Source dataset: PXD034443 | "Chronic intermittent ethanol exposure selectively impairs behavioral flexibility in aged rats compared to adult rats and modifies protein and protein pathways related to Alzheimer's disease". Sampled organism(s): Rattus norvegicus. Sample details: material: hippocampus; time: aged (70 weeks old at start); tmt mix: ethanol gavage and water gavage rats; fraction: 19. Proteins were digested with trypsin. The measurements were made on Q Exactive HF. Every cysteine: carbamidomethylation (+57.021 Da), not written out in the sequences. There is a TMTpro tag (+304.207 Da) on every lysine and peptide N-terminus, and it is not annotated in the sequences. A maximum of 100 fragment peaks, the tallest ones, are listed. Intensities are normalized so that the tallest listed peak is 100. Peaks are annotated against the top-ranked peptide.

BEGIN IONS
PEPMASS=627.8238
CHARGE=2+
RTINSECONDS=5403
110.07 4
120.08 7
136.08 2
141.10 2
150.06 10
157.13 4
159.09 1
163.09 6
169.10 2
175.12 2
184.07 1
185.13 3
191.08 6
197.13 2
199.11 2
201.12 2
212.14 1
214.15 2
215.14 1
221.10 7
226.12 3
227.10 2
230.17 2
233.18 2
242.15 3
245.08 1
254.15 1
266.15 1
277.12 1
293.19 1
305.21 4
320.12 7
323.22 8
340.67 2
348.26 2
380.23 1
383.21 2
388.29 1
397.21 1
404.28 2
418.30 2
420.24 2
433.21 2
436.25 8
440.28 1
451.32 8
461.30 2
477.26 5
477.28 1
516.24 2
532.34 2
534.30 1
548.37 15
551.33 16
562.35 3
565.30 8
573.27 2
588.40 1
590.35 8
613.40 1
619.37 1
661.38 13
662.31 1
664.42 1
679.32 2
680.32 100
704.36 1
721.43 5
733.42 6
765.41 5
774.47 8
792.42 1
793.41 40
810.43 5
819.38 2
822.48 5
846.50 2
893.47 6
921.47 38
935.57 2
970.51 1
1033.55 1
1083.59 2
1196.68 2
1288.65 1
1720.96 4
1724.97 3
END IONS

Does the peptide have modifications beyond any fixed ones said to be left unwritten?
The answer is no.

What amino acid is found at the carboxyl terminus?
The residue is methionine (M).

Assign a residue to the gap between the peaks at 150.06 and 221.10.
Observed 71.04, residue mass 71.04, matched to alanine (A).

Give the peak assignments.
  150.06 y1 +M
  221.10 y2 +A
  436.25 b1 +M
  565.30 b2 +E
  680.32 b3 +D
  793.41 b4 +I
  921.47 b5 +Q
  662.31 b3-H2O
  765.41 a4
  893.47 a5
  157.13 int LA-CO
  185.13 int LA
  214.15 int IQ-CO
  242.15 int IQ
  245.08 int ED
  305.21 intact tag

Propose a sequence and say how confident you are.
{"MEDIQLAM": "99%"}

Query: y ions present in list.
y1 and y2.

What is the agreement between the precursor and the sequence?
Error in ppm: +0.8 (calculated m/z 627.8233).